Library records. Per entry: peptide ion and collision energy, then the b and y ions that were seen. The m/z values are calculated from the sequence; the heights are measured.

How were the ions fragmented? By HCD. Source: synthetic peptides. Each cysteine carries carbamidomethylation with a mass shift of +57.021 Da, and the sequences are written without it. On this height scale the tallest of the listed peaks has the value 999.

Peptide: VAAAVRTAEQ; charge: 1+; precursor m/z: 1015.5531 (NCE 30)
BEGIN PEAKS
  171.113 ... 39 (b2)
  242.150 ... 114 (b3)
  313.187 ... 354 (b4)
  412.255 ... 172 (b5)
  448.204 ... 44 (y4)
  568.357 ... 279 (b6)
  604.305 ... 88 (y5)
  669.404 ... 94 (b7)
  703.373 ... 61 (y6)
  740.441 ... 65 (b8)
  774.410 ... 40 (y7)
  845.448 ... 53 (y8)
  869.484 ... 999 (b9)
END PEAKS

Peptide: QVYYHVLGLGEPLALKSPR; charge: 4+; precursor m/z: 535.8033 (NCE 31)
BEGIN PEAKS
  175.119 ... 47 (y1)
  228.134 ... 98 (b2)
  272.172 ... 95 (y2)
  300.695 ... 29 (y5²⁺)
  336.214 ... 107 (y6²⁺)
  346.164 ... 24 (b5²⁺)
  359.204 ... 267 (y3)
  392.756 ... 54 (y7²⁺)
  395.698 ... 20 (b6²⁺)
  441.282 ... 999 (y8²⁺)
  487.299 ... 376 (y4)
  505.803 ... 25 (y9²⁺)
  529.651 ... 138 (y15³⁺)
  534.314 ... 478 (y10²⁺)
  565.803 ... 16 (b10²⁺)
  584.005 ... 75 (y16³⁺)
  590.856 ... 140 (y11²⁺)
  600.383 ... 321 (y5)
  619.367 ... 566 (y12²⁺)
  630.325 ... 27 (b11²⁺)
  638.360 ... 128 (y17³⁺)
  671.420 ... 490 (y6)
  675.909 ... 442 (y13²⁺)
  691.320 ... 28 (b5)
  725.443 ... 91 (y14²⁺)
  784.504 ... 114 (y7)
  793.972 ... 25 (y15²⁺)
  881.557 ... 650 (y8)
  1010.599 ... 19 (y9)
  1067.621 ... 99 (y10)
END PEAKS

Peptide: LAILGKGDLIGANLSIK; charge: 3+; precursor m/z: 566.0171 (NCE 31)
BEGIN PEAKS
  147.113 ... 68 (y1)
  185.128 ... 363 (b2)
  260.197 ... 51 (y2)
  287.682 ... 5 (y5²⁺)
  298.213 ... 188 (b3)
  323.200 ... 7 (y6²⁺)
  347.229 ... 81 (y3)
  351.711 ... 15 (y7²⁺)
  384.734 ... 16 (b8²⁺)
  408.253 ... 45 (y8²⁺)
  411.297 ... 32 (b4)
  441.276 ... 7 (b9²⁺)
  460.313 ... 37 (y4)
  468.318 ... 8 (b5)
  574.356 ... 96 (y5)
  596.413 ... 8 (b6)
  614.867 ... 72 (y12²⁺)
  643.377 ... 338 (y13²⁺)
  645.393 ... 95 (y6)
  699.919 ... 444 (y14²⁺)
  702.414 ... 999 (y7)
  756.461 ... 466 (y15²⁺)
  768.461 ... 135 (b8)
  791.980 ... 252 (y16²⁺)
  815.499 ... 146 (y8)
  881.545 ... 325 (b9)
  928.583 ... 41 (y9)
  994.630 ... 11 (b10)
  1043.609 ... 21 (y10)
  1100.631 ... 112 (y11)
  1285.747 ... 29 (y13)
END PEAKS

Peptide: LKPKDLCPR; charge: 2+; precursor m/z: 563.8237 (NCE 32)
BEGIN PEAKS
  175.119 ... 24 (y1)
  242.186 ... 111 (b2)
  272.172 ... 22 (y2)
  394.708 ... 69 (y6²⁺)
  432.202 ... 23 (y3)
  443.234 ... 919 (y7²⁺)
  507.282 ... 105 (y8²⁺)
  545.286 ... 109 (y4)
  582.361 ... 11 (b5)
  660.313 ... 253 (y5)
  788.408 ... 82 (y6)
  885.461 ... 999 (y7)
END PEAKS

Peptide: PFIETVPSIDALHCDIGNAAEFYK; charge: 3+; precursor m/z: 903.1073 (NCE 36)
BEGIN PEAKS
  147.113 ... 152 (y1)
  245.128 ... 999 (b2)
  310.176 ... 249 (y2)
  358.213 ... 232 (b3)
  457.245 ... 162 (y3)
  487.255 ... 154 (b4)
  586.287 ... 80 (y4)
  588.303 ... 68 (b5)
  657.324 ... 79 (y5)
  687.371 ... 29 (b6)
  712.817 ... 76 (y12²⁺)
  728.361 ... 39 (y6)
  804.877 ... 32 (y14²⁺)
  842.404 ... 27 (y7)
  899.426 ... 111 (y8)
  918.933 ... 11 (y16²⁺)
  990.480 ... 10 (b18²⁺)
  1010.975 ... 140 (y18²⁺)
  1012.510 ... 99 (y9)
  1127.537 ... 69 (y10)
  1287.567 ... 108 (y11)
  1424.626 ... 144 (y12)
  1537.710 ... 38 (y13)
END PEAKS

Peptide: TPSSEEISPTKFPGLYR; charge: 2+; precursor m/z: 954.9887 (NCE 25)
BEGIN PEAKS
  175.119 ... 190 (y1)
  199.108 ... 76 (b2)
  338.182 ... 77 (y2)
  502.214 ... 133 (b5)
  508.288 ... 53 (y4)
  583.322 ... 74 (y10²⁺)
  605.341 ... 569 (y5)
  631.257 ... 410 (b6)
  704.385 ... 97 (y12²⁺)
  744.341 ... 359 (b7)
  752.409 ... 362 (y6)
  768.906 ... 127 (y13²⁺)
  812.422 ... 99 (y14²⁺)
  831.373 ... 324 (b8)
  855.938 ... 443 (y15²⁺)
  880.504 ... 94 (y7)
  904.465 ... 345 (y16²⁺)
  981.552 ... 72 (y8)
  1029.474 ... 53 (b10)
  1078.604 ... 925 (y9)
  1157.568 ... 108 (b11)
  1165.636 ... 999 (y10)
  1278.720 ... 264 (y11)
  1304.637 ... 272 (b12)
  1407.763 ... 174 (y12)
  1536.806 ... 60 (y13)
  1623.838 ... 39 (y14)
  1710.870 ... 74 (y15)
  1734.859 ... 59 (b16)
END PEAKS

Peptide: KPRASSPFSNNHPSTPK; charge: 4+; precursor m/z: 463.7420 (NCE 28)
BEGIN PEAKS
  147.113 ... 39 (y1)
  226.155 ... 52 (b2)
  244.166 ... 174 (y2)
  265.153 ... 79 (y5²⁺)
  270.666 ... 12 (b5²⁺)
  314.182 ... 66 (b6²⁺)
  333.682 ... 29 (y6²⁺)
  345.213 ... 21 (y3)
  362.709 ... 61 (b7²⁺)
  390.704 ... 32 (y7²⁺)
  409.204 ... 163 (y11³⁺)
  432.245 ... 25 (y4)
  436.243 ... 38 (b8²⁺)
  438.214 ... 8 (y12³⁺)
  441.890 ... 26 (b12³⁺)
  447.725 ... 26 (y8²⁺)
  479.759 ... 29 (b9²⁺)
  491.241 ... 148 (y9²⁺)
  503.252 ... 19 (b14³⁺)
  529.298 ... 370 (y5)
  536.780 ... 48 (b10²⁺)
  536.934 ... 24 (b15³⁺)
  540.325 ... 10 (b5)
  542.938 ... 18 (y15³⁺)
  564.775 ... 126 (y10²⁺)
  569.285 ... 76 (b16³⁺)
  575.289 ... 999 (y16³⁺)
  593.802 ... 114 (b11²⁺)
  613.302 ... 123 (y11²⁺)
  627.357 ... 65 (b6)
  656.818 ... 9 (y12²⁺)
  662.331 ... 41 (b12²⁺)
  666.357 ... 34 (y6)
  754.374 ... 7 (b14²⁺)
  780.400 ... 22 (y7)
  804.898 ... 14 (b15²⁺)
  871.478 ... 6 (b8)
  894.443 ... 16 (y8)
  981.475 ... 29 (y9)
  1128.543 ... 6 (y10)
END PEAKS

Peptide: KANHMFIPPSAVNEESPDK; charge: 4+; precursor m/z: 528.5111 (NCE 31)
BEGIN PEAKS
  147.113 ... 402 (y1)
  262.140 ... 70 (y2)
  359.193 ... 473 (y3)
  421.721 ... 321 (b7²⁺)
  446.225 ... 441 (y4)
  470.247 ... 294 (b8²⁺)
  518.773 ... 79 (b9²⁺)
  562.289 ... 346 (b10²⁺)
  575.267 ... 286 (y5)
  597.808 ... 444 (b11²⁺)
  704.310 ... 345 (y6)
  729.350 ... 102 (b6)
  818.353 ... 728 (y7)
  842.434 ... 999 (b7)
END PEAKS

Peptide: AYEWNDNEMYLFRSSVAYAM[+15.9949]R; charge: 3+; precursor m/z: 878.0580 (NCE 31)
BEGIN PEAKS
  175.119 ... 160 (y1)
  235.108 ... 999 (b2)
  364.150 ... 343 (b3)
  528.766 ... 38 (y9²⁺)
  550.230 ... 48 (b4)
  602.301 ... 132 (y10²⁺)
  658.843 ... 257 (y11²⁺)
  664.273 ... 30 (b5)
  740.374 ... 177 (y12²⁺)
  805.895 ... 232 (y13²⁺)
  813.392 ... 28 (y7)
  870.416 ... 156 (y14²⁺)
  927.437 ... 244 (y15²⁺)
  984.951 ... 230 (y16²⁺)
  1041.972 ... 488 (y17²⁺)
  1135.012 ... 316 (y18²⁺)
  1199.533 ... 104 (y19²⁺)
END PEAKS